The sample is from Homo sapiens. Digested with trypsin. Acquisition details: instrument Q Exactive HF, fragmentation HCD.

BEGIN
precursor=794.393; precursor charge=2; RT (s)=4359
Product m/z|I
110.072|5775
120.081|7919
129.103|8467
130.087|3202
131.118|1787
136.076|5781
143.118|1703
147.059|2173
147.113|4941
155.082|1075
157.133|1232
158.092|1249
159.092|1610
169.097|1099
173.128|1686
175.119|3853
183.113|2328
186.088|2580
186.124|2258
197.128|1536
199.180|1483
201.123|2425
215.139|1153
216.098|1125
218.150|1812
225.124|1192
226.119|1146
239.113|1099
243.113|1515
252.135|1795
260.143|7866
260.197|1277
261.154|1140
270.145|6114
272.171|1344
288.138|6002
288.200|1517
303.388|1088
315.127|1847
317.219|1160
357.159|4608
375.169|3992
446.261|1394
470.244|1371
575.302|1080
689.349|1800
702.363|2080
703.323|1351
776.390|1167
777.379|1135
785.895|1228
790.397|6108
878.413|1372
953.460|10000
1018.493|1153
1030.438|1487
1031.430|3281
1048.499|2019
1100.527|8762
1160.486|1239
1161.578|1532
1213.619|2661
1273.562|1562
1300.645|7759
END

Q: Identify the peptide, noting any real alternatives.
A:
* LC[+71.0371]SLFYTNEEVAK (confidence 0.99)

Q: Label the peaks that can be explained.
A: imm(F) 120.08, y1-H2O 129.10, y1-NH3 130.09, imm(Y) 136.08, y1 147.11, y2-NH3 201.12, int TN 216.10, y2 218.15, a2 260.14, b2 288.14, y3 317.22, b3-H2O 357.16, b3 375.17, y4 446.26, b4-H2O 470.24, y5 575.30, y6 689.35, y7 790.40, y8 953.46, y9 1100.53, y10 1213.62, y11 1300.65

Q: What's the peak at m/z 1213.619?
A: The peak at m/z 1213.619 comes from y10, that is, the last 10 residues (LFYTNEEVAK), charge 1+.

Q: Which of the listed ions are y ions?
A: y1, y2, y3, y4, y5, y6, y7, y8, y9, y10 and y11.